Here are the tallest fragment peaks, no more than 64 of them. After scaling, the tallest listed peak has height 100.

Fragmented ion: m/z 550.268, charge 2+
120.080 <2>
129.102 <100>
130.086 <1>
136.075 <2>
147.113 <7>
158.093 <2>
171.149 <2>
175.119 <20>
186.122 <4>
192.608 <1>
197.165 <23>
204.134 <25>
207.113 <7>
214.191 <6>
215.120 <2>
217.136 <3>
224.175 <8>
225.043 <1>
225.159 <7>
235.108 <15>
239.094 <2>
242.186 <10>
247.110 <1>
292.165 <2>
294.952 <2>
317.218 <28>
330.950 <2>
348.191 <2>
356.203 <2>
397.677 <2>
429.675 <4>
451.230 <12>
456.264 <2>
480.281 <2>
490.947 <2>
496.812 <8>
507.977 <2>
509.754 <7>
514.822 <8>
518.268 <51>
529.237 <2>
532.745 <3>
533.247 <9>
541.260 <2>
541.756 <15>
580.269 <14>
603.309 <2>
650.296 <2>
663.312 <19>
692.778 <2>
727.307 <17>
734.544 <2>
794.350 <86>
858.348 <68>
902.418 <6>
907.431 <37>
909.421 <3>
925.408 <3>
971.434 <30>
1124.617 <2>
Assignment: KIMM(ox)EFER
Reliability: very strong
Calculated monoisotopic mass: 1098.5202 Da | Backbone bonds with an ion: 6 of 7 | Species: Homo sapiens | Stretches of unproven order: F6-E7
Assigned peaks:
120.080 <2> imm. F
129.102 <100> n/a
130.086 <1> n/a
136.075 <2> n/a
147.113 <7> n/a
158.093 <2> y1-NH3
171.149 <2> n/a
175.119 <20> y1
186.122 <4> n/a
192.608 <1> n/a
197.165 <23> n/a
204.134 <25> n/a
207.113 <7> n/a
214.191 <6> a2
215.120 <2> n/a
217.136 <3> n/a
224.175 <8> b2-H2O
225.043 <1> n/a
225.159 <7> b2-NH3
235.108 <15> n/a
239.094 <2> n/a
242.186 <10> b2
247.110 <1> n/a
292.165 <2> n/a
294.952 <2> n/a
317.218 <28> n/a
330.950 <2> n/a
348.191 <2> n/a
356.203 <2> b3-NH3
397.677 <2> y6-CH4SO++
429.675 <4> y6++
451.230 <12> y3
456.264 <2> b4-CH4SO
480.281 <2> n/a
490.947 <2> n/a
496.812 <8> n/a
507.977 <2> n/a
509.754 <7> n/a
514.822 <8> n/a
518.268 <51> p-CH4SO++
529.237 <2> n/a
532.745 <3> n/a
533.247 <9> n/a
541.260 <2> p-H2O++
541.756 <15> p-NH3++
580.269 <14> y4
603.309 <2> n/a
650.296 <2> n/a
663.312 <19> y5-CH4SO
692.778 <2> n/a
727.307 <17> y5
734.544 <2> n/a
794.350 <86> y6-CH4SO
858.348 <68> y6
902.418 <6> n/a
907.431 <37> y7-CH4SO
909.421 <3> n/a
925.408 <3> b7
971.434 <30> y7
1124.617 <2> n/a

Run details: The material is from Homo sapiens. Fragmentation mode: HCD.